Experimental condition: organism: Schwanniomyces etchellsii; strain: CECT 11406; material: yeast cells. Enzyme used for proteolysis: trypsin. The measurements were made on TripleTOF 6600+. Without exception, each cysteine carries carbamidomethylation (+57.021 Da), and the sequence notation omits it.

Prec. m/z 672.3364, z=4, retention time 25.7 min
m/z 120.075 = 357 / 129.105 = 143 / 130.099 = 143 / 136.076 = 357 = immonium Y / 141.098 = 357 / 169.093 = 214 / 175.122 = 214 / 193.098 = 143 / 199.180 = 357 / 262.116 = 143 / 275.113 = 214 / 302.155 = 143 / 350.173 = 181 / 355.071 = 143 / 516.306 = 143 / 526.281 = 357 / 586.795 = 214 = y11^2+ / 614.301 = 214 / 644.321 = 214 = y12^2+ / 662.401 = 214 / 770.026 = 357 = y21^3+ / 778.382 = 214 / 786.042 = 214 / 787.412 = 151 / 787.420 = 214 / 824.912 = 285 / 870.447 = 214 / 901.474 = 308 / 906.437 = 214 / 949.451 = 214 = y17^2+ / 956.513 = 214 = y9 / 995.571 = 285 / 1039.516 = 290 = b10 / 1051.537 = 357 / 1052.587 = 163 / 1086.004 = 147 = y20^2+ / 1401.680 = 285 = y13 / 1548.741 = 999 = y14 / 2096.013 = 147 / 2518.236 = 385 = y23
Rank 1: APPIHATTSYVFNDSEHGANLFGLK
Est. probability: 90%
Mods: none
Chemical formula: C122H180N32O37
Calculated mass: 2685.3187 Da
Matched intensity: 36%
Bond coverage: 10 of 24
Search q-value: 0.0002
Observed mass: 2685.316 Da